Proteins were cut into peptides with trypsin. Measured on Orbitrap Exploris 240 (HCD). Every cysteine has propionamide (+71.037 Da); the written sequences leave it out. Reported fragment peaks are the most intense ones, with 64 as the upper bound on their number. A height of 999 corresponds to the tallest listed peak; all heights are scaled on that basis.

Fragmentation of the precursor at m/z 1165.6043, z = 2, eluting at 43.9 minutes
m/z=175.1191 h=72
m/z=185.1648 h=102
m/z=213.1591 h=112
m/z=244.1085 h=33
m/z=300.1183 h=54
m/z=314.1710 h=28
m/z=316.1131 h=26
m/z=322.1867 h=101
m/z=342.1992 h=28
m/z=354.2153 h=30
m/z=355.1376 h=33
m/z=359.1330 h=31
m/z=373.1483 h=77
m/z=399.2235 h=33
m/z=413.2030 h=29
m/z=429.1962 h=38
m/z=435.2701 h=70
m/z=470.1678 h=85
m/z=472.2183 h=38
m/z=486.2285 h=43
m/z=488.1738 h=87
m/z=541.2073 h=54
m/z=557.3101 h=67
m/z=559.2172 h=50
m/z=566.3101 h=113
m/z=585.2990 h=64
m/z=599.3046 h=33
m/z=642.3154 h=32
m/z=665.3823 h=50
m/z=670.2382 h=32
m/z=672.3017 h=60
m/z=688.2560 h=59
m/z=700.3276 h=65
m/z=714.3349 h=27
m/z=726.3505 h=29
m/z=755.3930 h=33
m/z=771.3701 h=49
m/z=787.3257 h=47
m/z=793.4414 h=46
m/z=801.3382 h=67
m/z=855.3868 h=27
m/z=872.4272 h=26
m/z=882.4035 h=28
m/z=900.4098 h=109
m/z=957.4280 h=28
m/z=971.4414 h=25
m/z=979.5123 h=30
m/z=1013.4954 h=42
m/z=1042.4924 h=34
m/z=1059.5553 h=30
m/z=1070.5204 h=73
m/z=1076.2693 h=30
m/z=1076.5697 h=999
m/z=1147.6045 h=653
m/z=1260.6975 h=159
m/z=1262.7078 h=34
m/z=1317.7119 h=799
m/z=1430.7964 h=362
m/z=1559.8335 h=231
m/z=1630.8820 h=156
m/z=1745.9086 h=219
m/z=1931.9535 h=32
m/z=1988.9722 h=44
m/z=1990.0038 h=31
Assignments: 175.1191 [y1 +R], 322.1867 [y2 +F], 435.2701 [y3 +I], 566.3101 [y4 +M], 665.3823 [y5 +V], 793.4414 [y6 +Q], 979.5123 [y7 +W], 1076.5697 [y8 +P], 1147.6045 [y9 +A], 1260.6975 [y10 +L], 1317.7119 [y11 +G], 1430.7964 [y12 +L], 1559.8335 [y13 +E], 1630.8820 [y14 +A], 1745.9086 [y15 +D], 1931.9535 [y16 +W], 1988.9722 [y17 +G], 213.1591 [b2 +IV], 342.1992 [b3 +E], 399.2235 [b4 +G], 585.2990 [b5 +W], 700.3276 [b6 +D], 771.3701 [b7 +A], 900.4098 [b8 +E], 1013.4954 [b9 +L], 1070.5204 [b10 +G], 1059.5553 [y8-NH3], 882.4035 [b8-H2O], 185.1648 [a2], 557.3101 [a5], 244.1085 [int(GW)], 314.1710 [int(AEL)], 316.1131 [int(DAE)], 355.1376 [int(EGW-H2O)], 359.1330 [int(GWD)], 373.1483 [int(EGW)], 429.1962 [int(DAEL)], 472.2183 [int(VEGW)], 488.1738 [int(EGWD)], 755.3930 [int(PWQVMI)]
Candidate sequences:
#1 IVEGWDAELGLAPWQVMIFR (prob. 99%)
Modified residues: none
Theoretical neutral mass: 2329.1929 Da
Mass error: +0.5 ppm
Backbone bonds with an ion: 18 of 19
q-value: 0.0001
Measured neutral mass: 2329.194 Da